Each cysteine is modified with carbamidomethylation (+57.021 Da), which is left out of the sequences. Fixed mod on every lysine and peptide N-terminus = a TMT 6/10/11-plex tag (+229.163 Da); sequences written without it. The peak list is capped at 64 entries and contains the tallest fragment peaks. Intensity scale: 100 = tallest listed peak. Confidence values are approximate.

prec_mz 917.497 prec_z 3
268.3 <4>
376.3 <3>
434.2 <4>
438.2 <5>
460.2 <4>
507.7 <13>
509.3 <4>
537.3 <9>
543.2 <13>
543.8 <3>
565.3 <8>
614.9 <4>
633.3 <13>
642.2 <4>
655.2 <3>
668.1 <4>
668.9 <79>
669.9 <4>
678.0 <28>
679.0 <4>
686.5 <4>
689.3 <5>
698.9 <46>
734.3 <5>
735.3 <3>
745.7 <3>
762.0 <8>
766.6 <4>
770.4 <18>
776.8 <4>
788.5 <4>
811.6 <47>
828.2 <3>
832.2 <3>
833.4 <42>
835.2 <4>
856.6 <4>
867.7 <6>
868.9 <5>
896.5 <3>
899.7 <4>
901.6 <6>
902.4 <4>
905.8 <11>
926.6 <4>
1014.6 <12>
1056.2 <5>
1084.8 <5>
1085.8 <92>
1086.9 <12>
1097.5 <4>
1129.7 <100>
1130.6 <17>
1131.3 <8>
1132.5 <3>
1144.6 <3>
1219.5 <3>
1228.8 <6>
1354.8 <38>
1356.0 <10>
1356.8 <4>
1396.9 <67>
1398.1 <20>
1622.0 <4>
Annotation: y11++ = 565.3 | y12++ = 614.9 | b12++ = 678.0 | y14++ = 698.9 | b14++ = 762.0 | b6 = 770.4 | b15++ = 811.6 | y17++ = 833.4 | b7 = 867.7 | y18++ = 868.9 | y9-H2O = 901.6 | b8 or y10-H2O = 1014.6 | b9 = 1085.8 | b9 isotope = 1086.9 | y11 = 1129.7 | y11 isotope = 1130.6 | y12 = 1228.8 | b12 = 1354.8 | y14 = 1396.9 | y14 isotope = 1398.1 | b15 = 1622.0
Likeliest peptide: IAAGLDPFAPTAPAVPLPMTAAASDR (fairly high)
Share of listed intensity explained: 67%; Bond coverage: 7 of 25; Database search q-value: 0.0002; Protein match: non-specific serine/threonine protein kinase (PAPYR_10385, A0ABQ8UBR8); Protein positions: 357-382; Residues whose order the peaks leave open: I1-D6, P10-A12, P13-A14, P16-R26

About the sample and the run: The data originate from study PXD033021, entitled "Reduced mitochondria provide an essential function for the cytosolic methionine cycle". The sample was sourced from Paratrimastix pyriformis. Sample details: material: cells; tmt channels: differential centrifugation subcellular fractions (LOPIT). Proteolysis was carried out with trypsin. Instrument: Orbitrap Fusion; fragmentation: CID. Fragments were measured at unit resolution, so match them within 0.5 m/z.